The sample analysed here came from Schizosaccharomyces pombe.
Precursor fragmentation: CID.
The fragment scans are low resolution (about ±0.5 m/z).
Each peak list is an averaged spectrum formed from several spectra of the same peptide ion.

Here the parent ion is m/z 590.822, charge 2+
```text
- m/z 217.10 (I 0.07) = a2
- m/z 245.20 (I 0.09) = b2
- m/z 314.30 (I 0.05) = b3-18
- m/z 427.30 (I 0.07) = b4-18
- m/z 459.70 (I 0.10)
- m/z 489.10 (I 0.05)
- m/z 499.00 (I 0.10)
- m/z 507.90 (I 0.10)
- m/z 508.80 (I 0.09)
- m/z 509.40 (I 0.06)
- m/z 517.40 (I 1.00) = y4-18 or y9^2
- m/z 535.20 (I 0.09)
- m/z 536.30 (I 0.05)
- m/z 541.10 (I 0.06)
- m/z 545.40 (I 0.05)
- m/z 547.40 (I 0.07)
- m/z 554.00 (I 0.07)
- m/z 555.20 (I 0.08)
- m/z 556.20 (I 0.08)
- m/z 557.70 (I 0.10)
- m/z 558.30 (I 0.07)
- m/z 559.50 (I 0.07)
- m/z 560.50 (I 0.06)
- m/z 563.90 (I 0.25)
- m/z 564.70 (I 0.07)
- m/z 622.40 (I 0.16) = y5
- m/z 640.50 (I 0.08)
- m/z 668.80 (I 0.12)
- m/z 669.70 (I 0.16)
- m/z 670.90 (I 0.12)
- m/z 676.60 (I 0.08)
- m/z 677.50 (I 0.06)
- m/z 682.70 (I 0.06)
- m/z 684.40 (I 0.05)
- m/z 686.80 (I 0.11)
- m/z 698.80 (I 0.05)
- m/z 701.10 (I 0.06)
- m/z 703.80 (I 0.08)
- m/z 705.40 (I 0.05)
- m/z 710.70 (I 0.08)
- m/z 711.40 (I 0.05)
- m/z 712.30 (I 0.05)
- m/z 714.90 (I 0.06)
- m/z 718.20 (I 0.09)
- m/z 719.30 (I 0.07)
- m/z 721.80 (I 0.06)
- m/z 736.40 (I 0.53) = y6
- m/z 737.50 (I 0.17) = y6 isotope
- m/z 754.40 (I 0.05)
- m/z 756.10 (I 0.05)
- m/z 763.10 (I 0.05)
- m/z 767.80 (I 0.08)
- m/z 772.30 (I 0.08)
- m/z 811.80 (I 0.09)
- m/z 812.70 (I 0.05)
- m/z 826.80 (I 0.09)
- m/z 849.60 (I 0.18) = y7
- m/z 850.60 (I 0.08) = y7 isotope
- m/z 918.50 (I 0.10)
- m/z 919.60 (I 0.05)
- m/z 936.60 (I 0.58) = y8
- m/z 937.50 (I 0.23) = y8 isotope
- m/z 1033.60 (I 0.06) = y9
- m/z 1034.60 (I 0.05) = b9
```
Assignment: FPSINSFQLK, near certain, 99%
Chemical formula: C56H85N13O15; Monoisotopic mass: 1179.6288 Da; Share of listed intensity explained: 46%; Backbone bonds with an ion: 6 of 9; Protein match: ATP-dependent helicase fft3 (fft3, O42861); Location: 744-753; Organism: Schizosaccharomyces pombe